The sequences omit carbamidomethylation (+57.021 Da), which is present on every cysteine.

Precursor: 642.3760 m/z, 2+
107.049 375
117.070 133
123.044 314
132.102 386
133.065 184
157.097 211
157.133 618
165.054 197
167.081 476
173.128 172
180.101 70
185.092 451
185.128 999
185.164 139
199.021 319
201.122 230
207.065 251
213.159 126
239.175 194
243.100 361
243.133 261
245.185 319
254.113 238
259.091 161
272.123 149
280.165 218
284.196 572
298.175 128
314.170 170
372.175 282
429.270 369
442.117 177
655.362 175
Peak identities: 132.102 [y1], 245.185 [y2], 429.270 [y4], 185.128 [b2], 284.196 [b3], 655.362 [b6], 157.133 [a2], 254.113 [int SPS-H2O], 272.123 [int SPS], 280.165 [int LSP-H2O], 298.175 [int LSP], 372.175 [int LEE]
Candidate: ALVLEELSPSLL
Conf.: 99%
Mods: none | Chemical formula: C59H102N12O19 | Theoretical neutral mass: 1282.7384 Da | Backbone bonds with an ion: 6 of 11 | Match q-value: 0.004 | Source protein: Interleukin-18-binding protein (Il18bp, F7F5P4) | Protein positions: 130-141 | Protein's organism: Rattus norvegicus | Measured neutral mass: 1282.737 Da | Residues the ladder does not order: A1-L2, L4-E6, L7-S8, P9-S10

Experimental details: The sample was taken from Rattus norvegicus. The digest was prepared with trypsin.